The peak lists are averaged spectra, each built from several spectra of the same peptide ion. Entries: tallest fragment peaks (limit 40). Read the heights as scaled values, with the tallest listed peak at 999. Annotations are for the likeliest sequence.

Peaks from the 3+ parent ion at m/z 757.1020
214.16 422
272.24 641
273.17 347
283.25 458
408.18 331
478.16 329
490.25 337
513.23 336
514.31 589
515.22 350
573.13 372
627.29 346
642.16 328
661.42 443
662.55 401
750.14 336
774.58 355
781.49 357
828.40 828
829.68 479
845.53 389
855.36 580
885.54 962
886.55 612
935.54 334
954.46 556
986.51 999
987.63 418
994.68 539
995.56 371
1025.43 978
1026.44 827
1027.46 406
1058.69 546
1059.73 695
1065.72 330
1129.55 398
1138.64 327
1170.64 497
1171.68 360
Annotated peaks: 490.25 y4, 828.40 y8, 885.54 y9 +G, 214.16 b2 +NV, 642.16 y13(2+) or b13(2+), 986.51 y10 or b10, 1170.64 y12 or b12, 886.55 y9 M+1
Best match: NVSIAGAFLLLAITGPGAISLDR - 90%
PTMs: none
Intensity explained: 26%
Cleavages seen: 4 of 22
Protein's organism: Escherichia coli
Residues the ladder does not order: N1-V2, S3-T14, P16-I19, S20-R23

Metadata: The sample originates from Escherichia coli. Method used for fragmentation: HCD. Fragment m/z values are accurate only to about 0.5.